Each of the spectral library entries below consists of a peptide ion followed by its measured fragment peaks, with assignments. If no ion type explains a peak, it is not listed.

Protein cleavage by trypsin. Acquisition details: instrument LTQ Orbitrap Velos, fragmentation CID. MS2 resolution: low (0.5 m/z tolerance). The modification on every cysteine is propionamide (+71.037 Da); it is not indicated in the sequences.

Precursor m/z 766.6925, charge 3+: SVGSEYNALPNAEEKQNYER
442.2/3.55 b5-H2O
605.4/2.15 b6-H2O
689.6/43.41 y11(2+)
705.0/15.10 y18(3+)
746.1/23.77 y12(2+)
781.7/14.98 y13(2+)
790.5/2.05 b8-H2O
838.7/26.32 y14(2+)
903.5/2.38 b9-H2O
920.3/46.31 y15(2+)
984.8/19.48 y16(2+)
1028.2/8.20 y17(2+)
1056.8/100.00 y18(2+)
Estimated probability: 0.99

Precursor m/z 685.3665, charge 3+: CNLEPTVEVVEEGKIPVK
289.1/6.30 b2
343.2/5.05 y3
385.1/3.34 b3-NH3
402.2/8.63 b3
403.3/1.57 b3+i
456.3/4.07 y4
514.2/5.70 b4-NH3
531.2/6.55 b4
532.3/2.06 b4+i
641.5/3.21 y6
762.7/100.00 y14(2+)
770.5/2.36 y7
827.2/51.56 y15(2+)
883.8/71.97 y16(2+)
899.6/2.59 y8
900.6/1.58 y8+i
940.8/10.28 y17(2+)
946.2/8.74 b17-NH3(2+)
1056.5/2.10 b9
1057.6/1.44 b9+i
Estimated probability: 0.99

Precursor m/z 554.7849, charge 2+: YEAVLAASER
265.1/19.30 a2
293.0/33.37 b2
304.1/4.13 y2
364.1/26.88 b3
391.1/25.59 y3
435.2/20.80 a4
462.2/42.48 y4
533.2/69.92 y5
534.2/11.27 y5+i
545.6/58.25 parent-H2O(2+)
576.2/27.34 b5
577.2/7.22 b5+i
646.4/100.00 y6
718.3/19.21 b7
719.4/3.68 b7+i
745.5/33.11 y7
746.4/5.35 y7+i
805.4/3.25 b8
816.5/96.68 y8
817.5/15.73 y8+i
Estimated probability: 0.99

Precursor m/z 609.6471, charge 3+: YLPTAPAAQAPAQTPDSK
249.2/8.31 a2
277.1/11.31 b2
422.3/38.60 y8(2+)
446.2/4.87 y4
457.6/16.32 b9(2+) or y9(2+)
492.9/20.50 b10(2+)
521.9/3.75 y10(2+)
546.3/11.68 b5
641.5/21.69 y13(2+)
677.0/3.68 y14(2+)
691.5/7.52 b14(2+)
776.1/100.00 y16(2+)
785.5/4.66 b8
843.4/54.83 y8
844.5/13.67 y8+i
913.5/7.37 b9
914.6/8.23 y9
984.7/10.85 b10
985.6/3.92 b10+i
Estimated probability: 0.99

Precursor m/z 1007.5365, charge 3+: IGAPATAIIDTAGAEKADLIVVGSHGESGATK
564.4/2.97 b7-H2O
582.4/2.47 b7
649.4/3.03 y7
695.5/4.38 b8
786.4/2.78 y8
808.6/3.00 b9
834.1/3.46 b18(2+)
873.5/4.73 y9
912.5/3.31 y10-H2O
923.6/2.73 b10
927.5/100.00 y29(3+)
930.5/18.44 y10
931.5/7.24 y10+i
951.3/19.54 y30(3+)
963.8/9.53 y20(2+)
1029.6/8.51 y11
1030.5/3.84 y11+i
1049.8/11.93 y22(2+)
1107.4/19.27 y23(2+)
1128.6/8.23 y12
1129.6/5.36 y12+i
1163.9/37.33 y24(2+)
1187.0/4.60 b25(2+)
1220.5/28.96 y25(2+)
1256.0/21.35 y26(2+)
1306.5/13.32 y27(2+)
1387.5/3.38 b30(2+)
1390.6/16.91 y29(2+)
Estimated probability: 0.99